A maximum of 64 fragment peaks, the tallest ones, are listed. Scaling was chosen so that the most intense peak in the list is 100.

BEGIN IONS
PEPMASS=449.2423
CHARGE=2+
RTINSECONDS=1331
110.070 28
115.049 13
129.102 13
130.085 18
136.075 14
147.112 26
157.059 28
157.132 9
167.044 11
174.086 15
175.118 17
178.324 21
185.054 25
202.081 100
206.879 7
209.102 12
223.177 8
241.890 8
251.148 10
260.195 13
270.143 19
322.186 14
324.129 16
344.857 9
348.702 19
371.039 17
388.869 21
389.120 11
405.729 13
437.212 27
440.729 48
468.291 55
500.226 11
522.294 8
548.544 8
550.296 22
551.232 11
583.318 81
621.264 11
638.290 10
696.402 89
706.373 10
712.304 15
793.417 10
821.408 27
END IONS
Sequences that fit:
#1 SNLDAHIK | almost certain, 99%
Mass error: -1.7 ppm
Explained intensity: 67%
Cleavages seen: 6 of 7
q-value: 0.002
Order not shown by the fragments: A5-H6
Identified fragments: imm(H) at 110.070 | y1-H2O at 129.102 | y1-NH3 at 130.085 | y1 at 147.112 | a2 at 174.086 | b2-NH3 at 185.054 | b2 at 202.081 | int(AH) at 209.102 | int(HI) at 251.148 | y2 at 260.195 | int(AHI) at 322.186 | int(DAH) at 324.129 | y6^2 at 348.702 | y7^2 at 405.729 | int(LDAH) at 437.212 | parent-NH3^2 at 440.729 | y4 at 468.291 | y5 at 583.318 | b6-NH3 at 621.264 | b6 at 638.290 | y6 at 696.402 | y7-NH3 at 793.417

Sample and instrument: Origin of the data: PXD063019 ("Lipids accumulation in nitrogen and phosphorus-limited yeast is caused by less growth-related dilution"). The study covers Yarrowia lipolytica and Rhodotorula toruloides. Sample conditions: strain: IFO0880; material: cells; method: label-free data-dependent acquisition, Orbitrap Fusion Lumos. Digestion was done with trypsin. Fragmentation technique: HCD.